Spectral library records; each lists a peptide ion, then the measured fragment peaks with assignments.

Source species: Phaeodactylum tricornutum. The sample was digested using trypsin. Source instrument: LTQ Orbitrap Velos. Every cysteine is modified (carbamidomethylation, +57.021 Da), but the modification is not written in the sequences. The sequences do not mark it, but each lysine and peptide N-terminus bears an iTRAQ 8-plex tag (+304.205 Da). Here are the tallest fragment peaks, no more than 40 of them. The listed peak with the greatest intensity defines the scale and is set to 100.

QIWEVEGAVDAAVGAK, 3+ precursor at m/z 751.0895
136.075 <6>;
145.108 <8>;
187.071 <7> internal EG;
201.123 <8> internal EV-CO;
201.184 <14>;
203.183 <8>;
215.102 <8> internal VD;
219.194 <20>;
221.193 <13>;
229.118 <7> internal EV;
258.108 <9> internal EGA;
286.139 <17> internal VEG;
305.208 <13> tag ion;
343.160 <10> internal GAVD;
357.178 <7>;
431.239 <12>;
433.267 <18> b1;
451.315 <37> y1;
472.203 <7>;
480.775 <16>;
522.353 <19> y2;
545.294 <16>;
546.351 <27> b2;
573.806 <51>;
578.370 <11>;
579.373 <100> y3;
596.382 <11>;
609.325 <26>;
658.860 <8>;
678.442 <33> y4;
732.427 <17> b3;
749.479 <18> y5;
820.512 <8> y6;
861.472 <36> b4;
935.543 <14> y7;
960.543 <32> b5;
1034.601 <7> y8;
1089.583 <23> b6;
1146.603 <15> b7;
1217.642 <42> b8
Posterior probability: 0.99